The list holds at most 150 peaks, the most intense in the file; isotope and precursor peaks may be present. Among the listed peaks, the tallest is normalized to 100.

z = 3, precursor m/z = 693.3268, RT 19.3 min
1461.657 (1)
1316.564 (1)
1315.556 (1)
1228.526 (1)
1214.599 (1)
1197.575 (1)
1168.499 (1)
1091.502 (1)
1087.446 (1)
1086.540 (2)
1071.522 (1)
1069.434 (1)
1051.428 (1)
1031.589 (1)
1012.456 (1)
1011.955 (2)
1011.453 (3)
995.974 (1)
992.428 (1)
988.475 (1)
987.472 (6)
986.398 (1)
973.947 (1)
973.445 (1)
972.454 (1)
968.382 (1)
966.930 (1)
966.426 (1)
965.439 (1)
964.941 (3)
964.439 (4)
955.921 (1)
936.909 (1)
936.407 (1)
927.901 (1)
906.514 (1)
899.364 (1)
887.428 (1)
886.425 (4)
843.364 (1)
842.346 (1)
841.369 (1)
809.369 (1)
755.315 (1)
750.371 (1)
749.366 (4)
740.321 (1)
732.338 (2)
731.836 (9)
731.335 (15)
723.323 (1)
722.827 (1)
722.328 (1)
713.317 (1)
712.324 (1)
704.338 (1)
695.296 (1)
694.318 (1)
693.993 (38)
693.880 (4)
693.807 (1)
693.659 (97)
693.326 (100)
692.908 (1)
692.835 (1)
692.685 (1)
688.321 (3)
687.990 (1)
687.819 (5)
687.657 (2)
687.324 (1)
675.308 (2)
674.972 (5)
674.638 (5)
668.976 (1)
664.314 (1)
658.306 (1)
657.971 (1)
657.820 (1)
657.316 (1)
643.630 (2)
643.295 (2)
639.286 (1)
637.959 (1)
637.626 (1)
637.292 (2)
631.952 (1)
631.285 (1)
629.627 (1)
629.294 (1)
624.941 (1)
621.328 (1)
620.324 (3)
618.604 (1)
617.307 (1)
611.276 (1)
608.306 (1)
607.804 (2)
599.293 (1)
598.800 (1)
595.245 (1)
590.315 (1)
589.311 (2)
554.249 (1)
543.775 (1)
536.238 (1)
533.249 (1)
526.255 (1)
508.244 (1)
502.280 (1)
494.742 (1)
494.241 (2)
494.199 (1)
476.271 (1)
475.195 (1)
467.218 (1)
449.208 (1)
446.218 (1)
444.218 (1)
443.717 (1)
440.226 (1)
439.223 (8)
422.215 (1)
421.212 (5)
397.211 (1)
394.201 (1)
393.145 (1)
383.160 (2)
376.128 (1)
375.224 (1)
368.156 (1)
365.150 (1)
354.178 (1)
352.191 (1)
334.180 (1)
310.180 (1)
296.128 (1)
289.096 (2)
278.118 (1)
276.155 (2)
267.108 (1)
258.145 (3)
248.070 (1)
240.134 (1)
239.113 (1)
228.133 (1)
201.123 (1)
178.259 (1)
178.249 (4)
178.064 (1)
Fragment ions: 276.16 y2; 375.22 y3; 476.27 y4; 620.32 y6; 749.37 y7; 886.43 y8; 443.72 y8^2; 987.47 y9; 494.24 y9^2; 1086.54 y10; 543.78 y10^2; 1214.60 y11; 607.80 y11^2; 687.82 y12^2; 1461.66 y13; 731.34 y13^2; 995.97 y17^2; 664.31 y17^3; 617.31 b5; 704.34 b6; 992.43 b8; 1091.50 b9; 966.43 b17^2; 258.15 y2-18; 1197.58 y11-17; 598.80 y11-18^2; 722.33 y13-18^2; 722.83 y13-17^2; 599.29 b5-18; 843.36 b15-18^2; 589.31 a5; 687.32 prec-18^3; 693.33 prec^3; 201.12 internal-VT; 228.13 internal-QV; 239.11 internal-TH; 248.07 internal-SC[+57.0215]; 267.11 internal-HE; 289.10 internal-C[+57.0215]Q; 368.16 internal-THE; 376.13 internal-SC[+57.0215]Q; 475.20 internal-SC[+57.0215]QV; 444.22 y8^2+i; 494.74 y9^2+i; 590.32 a5+i; 608.31 y11^2+i; 621.33 y6+i; 687.66 prec-18^3+i; 687.99 prec-18^3+2i; 688.32 y12^2+i; 693.66 prec^3+i; 693.99 prec^3+2i; 723.32 y13-17^2+i; 731.84 y13^2+i; 732.34 y13^2+2i; 750.37 y7+i; 887.43 y8+i; 966.93 b17^2+i; 988.48 y9+i
Candidate peptides:
1) SHK[+14.0157]SYSC[+57.0215]QVTHEGSTVEK (toss-up, 40%)
2) something unlisted (toss-up, 60%)
Observed mass: 2076.959 Da

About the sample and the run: The origin of the sample is Homo sapiens. The sample: material: blood plasma IgG; clinical group: healthy control. Enzyme: trypsin. Fragmentation was carried out by HCD, with Orbitrap Fusion Lumos as the instrument.